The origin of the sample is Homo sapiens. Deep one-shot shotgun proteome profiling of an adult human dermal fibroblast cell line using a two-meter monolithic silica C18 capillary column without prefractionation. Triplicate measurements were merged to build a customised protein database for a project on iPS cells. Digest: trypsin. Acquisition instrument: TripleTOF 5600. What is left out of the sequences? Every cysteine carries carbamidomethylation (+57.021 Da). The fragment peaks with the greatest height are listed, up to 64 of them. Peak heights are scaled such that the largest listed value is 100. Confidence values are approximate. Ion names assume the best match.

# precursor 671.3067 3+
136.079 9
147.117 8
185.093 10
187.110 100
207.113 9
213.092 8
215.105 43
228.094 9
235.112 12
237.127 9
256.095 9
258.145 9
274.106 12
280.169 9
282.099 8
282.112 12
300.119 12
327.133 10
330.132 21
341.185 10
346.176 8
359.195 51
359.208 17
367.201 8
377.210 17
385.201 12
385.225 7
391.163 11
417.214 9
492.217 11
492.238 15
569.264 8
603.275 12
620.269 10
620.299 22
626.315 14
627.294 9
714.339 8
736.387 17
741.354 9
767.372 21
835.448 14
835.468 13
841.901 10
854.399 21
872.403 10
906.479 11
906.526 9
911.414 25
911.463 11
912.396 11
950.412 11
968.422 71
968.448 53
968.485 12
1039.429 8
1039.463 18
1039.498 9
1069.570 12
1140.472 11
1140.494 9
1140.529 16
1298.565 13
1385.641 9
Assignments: {"147.117": "y1", "377.210": "y3", "492.238": "y4", "620.299": "y5", "767.372": "y6", "854.399": "y7", "911.414": "y8", "968.422": "y9", "1039.463": "y10", "1140.529": "y11", "1298.565": "y13", "1385.641": "y14", "841.901": "y17 2+", "215.105": "b2", "330.132": "b3", "627.294": "b6", "714.339": "b7", "872.403": "b9", "258.145": "y2-H2O", "359.195": "y3-H2O", "603.275": "y5-NH3", "950.412": "y9-H2O", "741.354": "y15-NH3 2+", "187.110": "a2", "185.093": "int(PS)", "235.112": "int(SF)", "391.163": "int(FQD)", "492.217": "int(FQDT)"}
Call: DVDPSLSSATAGGSFQDTEK 99%
PTMs: none; Formula: C83H130N22O36; Mass error: -1.8 ppm; Bonds covered: 14 of 19; Source protein: Protein AHNAK2 (AHNAK2, Q8IVF2); Organism: Homo sapiens; Neutral mass: 2010.898 Da; Order not shown by the fragments: D1-V2, P4-L6, S8-A9, T18-E19